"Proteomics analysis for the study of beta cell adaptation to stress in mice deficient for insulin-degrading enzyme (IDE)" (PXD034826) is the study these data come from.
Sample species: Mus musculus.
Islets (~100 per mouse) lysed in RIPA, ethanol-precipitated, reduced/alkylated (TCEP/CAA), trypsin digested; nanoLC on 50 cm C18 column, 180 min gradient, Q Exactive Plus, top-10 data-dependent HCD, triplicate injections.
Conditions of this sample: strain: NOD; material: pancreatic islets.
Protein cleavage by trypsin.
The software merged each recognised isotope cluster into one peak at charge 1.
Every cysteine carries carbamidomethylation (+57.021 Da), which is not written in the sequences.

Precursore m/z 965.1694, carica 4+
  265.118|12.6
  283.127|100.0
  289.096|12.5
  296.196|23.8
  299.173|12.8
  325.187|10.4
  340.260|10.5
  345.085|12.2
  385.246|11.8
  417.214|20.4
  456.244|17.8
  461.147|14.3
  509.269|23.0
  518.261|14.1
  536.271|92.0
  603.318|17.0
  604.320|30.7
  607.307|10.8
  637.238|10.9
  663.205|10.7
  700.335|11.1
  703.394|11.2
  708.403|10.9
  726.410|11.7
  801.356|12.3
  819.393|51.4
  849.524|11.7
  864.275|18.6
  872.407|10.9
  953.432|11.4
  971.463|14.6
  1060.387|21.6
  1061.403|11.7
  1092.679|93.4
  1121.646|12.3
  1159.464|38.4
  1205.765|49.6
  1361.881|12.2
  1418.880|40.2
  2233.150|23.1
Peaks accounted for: 283.127: y2 +YT | 536.271: y5 +PGV | 607.307: y6 +A | 819.393: y8 +PD | 663.205: b6 | 864.275: b9 +SGG | 1060.387: b11 +PV | 1159.464: b12 +V | 265.118: y2-H2O | 518.261: y5-H2O | 345.085: b3-H2O | 289.096: CQ internal | 296.196: PVV internal | 325.187: APGV internal | 417.214: PGVY internal
Ranking:
  DSCQGDSGGPVVCNGELQGIVSWGYGCAQPDAPGVYT, 0.60
  none of these, 0.40
Measured neutral mass: 3856.648 Da